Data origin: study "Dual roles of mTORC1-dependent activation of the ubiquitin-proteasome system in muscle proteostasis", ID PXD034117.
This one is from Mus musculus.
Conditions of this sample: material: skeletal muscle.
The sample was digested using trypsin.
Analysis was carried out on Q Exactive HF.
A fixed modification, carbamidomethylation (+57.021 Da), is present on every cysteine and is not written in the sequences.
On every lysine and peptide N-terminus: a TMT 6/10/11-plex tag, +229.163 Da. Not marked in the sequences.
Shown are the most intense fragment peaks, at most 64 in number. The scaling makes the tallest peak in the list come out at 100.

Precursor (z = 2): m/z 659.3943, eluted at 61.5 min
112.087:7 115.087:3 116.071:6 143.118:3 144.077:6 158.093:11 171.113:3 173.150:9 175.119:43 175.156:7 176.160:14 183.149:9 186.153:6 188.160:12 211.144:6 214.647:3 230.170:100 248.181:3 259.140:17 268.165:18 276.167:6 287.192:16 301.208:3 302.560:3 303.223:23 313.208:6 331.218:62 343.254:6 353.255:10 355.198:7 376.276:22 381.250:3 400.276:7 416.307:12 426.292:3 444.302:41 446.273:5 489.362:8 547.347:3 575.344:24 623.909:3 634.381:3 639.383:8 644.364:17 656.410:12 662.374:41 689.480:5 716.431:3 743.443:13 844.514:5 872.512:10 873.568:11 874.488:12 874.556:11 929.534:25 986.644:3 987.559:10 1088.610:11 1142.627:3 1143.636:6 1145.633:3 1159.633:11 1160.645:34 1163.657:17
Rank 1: TLMSPLGITR [0.99]
Mods: only the fixed ones; Molecular formula: C55[13C]4H105N14[15N]O16S; Calculated mass: 1316.7689 Da; Matched intensity: 68%; Measured neutral mass: 1316.774 Da; Order not fixed by the main ion series: P5-L6
Explained peaks:
* 175.119 = y1+
* 276.167 = y2+
* 446.273 = y4+
* 656.410 = y6+
* 743.443 = y7+
* 874.488 = y8+
* 987.559 = y9+
* 331.218 = b1+
* 444.302 = b2+
* 575.344 = b3+
* 662.374 = b4+
* 872.512 = b6+
* 929.534 = b7+
* 158.093 = y1-NH3+
* 259.140 = y2-NH3+
* 639.383 = y6-NH3+
* 426.292 = b2-H2O+
* 644.364 = b4-H2O+
* 303.223 = a1+
* 416.307 = a2+
* 547.347 = a3+
* 634.381 = a4+
* 844.514 = a6+
* 143.118 = internal LG-CO
* 171.113 = internal LG
* 183.149 = internal PL-CO
* 211.144 = internal PL
* 268.165 = internal PLG
* 355.198 = internal SPLG
* 381.250 = internal PLGI
* 112.087 = imm. R-NH3
* 230.170 = cleaved tag